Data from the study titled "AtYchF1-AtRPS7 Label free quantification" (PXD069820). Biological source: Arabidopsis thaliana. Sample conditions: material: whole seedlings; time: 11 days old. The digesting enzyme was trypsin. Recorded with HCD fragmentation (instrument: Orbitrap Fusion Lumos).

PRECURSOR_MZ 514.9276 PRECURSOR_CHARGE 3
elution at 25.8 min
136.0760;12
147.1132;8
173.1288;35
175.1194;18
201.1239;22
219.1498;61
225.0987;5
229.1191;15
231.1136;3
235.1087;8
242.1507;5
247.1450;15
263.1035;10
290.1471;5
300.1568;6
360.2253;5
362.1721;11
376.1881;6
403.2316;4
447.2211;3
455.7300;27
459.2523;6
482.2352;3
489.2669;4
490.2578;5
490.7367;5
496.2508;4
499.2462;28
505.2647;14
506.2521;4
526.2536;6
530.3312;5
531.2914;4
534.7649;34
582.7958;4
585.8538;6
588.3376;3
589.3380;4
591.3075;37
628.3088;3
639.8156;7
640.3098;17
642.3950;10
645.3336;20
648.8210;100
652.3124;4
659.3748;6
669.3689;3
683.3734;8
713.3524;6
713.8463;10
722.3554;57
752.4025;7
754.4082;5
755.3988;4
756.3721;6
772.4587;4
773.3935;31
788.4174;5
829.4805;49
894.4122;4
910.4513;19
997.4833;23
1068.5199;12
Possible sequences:
- VFDLASHQNQLDR: 0.99
Monoisotopic mass: 1541.7587 Da
Bonds covered: 12 of 12
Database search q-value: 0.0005
Specificity: one end was not made by the enzyme
Assigned peaks:
136.0760;12 <unassigned>
147.1132;8 <unassigned>
173.1288;35 <unassigned>
175.1194;18 <y1>
201.1239;22 <int. DL-CO>
219.1498;61 <a2>
225.0987;5 <int. SH>
229.1191;15 <int. DL>
231.1136;3 <unassigned>
235.1087;8 <int. FD-CO>
242.1507;5 <int. QL>
247.1450;15 <b2>
263.1035;10 <int. FD>
290.1471;5 <y2>
300.1568;6 <int. DLA>
360.2253;5 <unassigned>
362.1721;11 <b3>
376.1881;6 <int. FDL>
403.2316;4 <y3>
447.2211;3 <y7-NH3++>
455.7300;27 <y7++>
459.2523;6 <unassigned>
482.2352;3 <unassigned>
489.2669;4 <unassigned>
490.2578;5 <unassigned>
490.7367;5 <y8-NH3++>
496.2508;4 <unassigned>
499.2462;28 <y8++>
505.2647;14 <unassigned>
506.2521;4 <unassigned>
526.2536;6 <y9-NH3++>
530.3312;5 <unassigned>
531.2914;4 <y4>
534.7649;34 <y9++>
582.7958;4 <y10-NH3++>
585.8538;6 <unassigned>
588.3376;3 <unassigned>
589.3380;4 <unassigned>
591.3075;37 <y10++>
628.3088;3 <y5-NH3>
639.8156;7 <y11-H2O++>
640.3098;17 <y11-NH3++>
642.3950;10 <unassigned>
645.3336;20 <y5>
648.8210;100 <y11++>
652.3124;4 <unassigned>
659.3748;6 <unassigned>
669.3689;3 <unassigned>
683.3734;8 <unassigned>
713.3524;6 <y12-H2O++>
713.8463;10 <y12-NH3++>
722.3554;57 <y12++>
752.4025;7 <unassigned>
754.4082;5 <unassigned>
755.3988;4 <unassigned>
756.3721;6 <y6-NH3>
772.4587;4 <unassigned>
773.3935;31 <y6>
788.4174;5 <unassigned>
829.4805;49 <unassigned>
894.4122;4 <unassigned>
910.4513;19 <y7>
997.4833;23 <y8>
1068.5199;12 <y9>